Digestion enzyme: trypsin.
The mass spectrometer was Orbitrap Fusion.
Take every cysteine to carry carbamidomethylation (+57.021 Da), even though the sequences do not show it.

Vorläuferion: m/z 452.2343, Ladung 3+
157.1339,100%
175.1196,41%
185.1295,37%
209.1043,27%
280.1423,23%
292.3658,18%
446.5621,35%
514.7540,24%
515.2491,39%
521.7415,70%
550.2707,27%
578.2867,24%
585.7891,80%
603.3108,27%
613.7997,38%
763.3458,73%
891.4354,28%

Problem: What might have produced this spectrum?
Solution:
- KALAAHCEEAVR | 0.99

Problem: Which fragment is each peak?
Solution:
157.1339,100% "internal AL-CO"
175.1196,41% "y(1)"
185.1295,37% "internal AL"
209.1043,27% "internal AH"
280.1423,23% "internal AAH"
292.3658,18% "unknown"
446.5621,35% "p-NH3^3"
514.7540,24% "unknown"
515.2491,39% "unknown"
521.7415,70% "y(9)^2"
550.2707,27% "unknown"
578.2867,24% "y(10)^2"
585.7891,80% "unknown"
603.3108,27% "y(5)"
613.7997,38% "y(11)^2"
763.3458,73% "y(6)"
891.4354,28% "unknown"

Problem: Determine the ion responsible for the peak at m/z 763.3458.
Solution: Peak m/z 763.3458 -> y(6): the last 6 residues (CEEAVR), charge 1+.

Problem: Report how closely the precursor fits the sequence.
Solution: A theoretical m/z of 452.2347 puts the error at -0.9 ppm.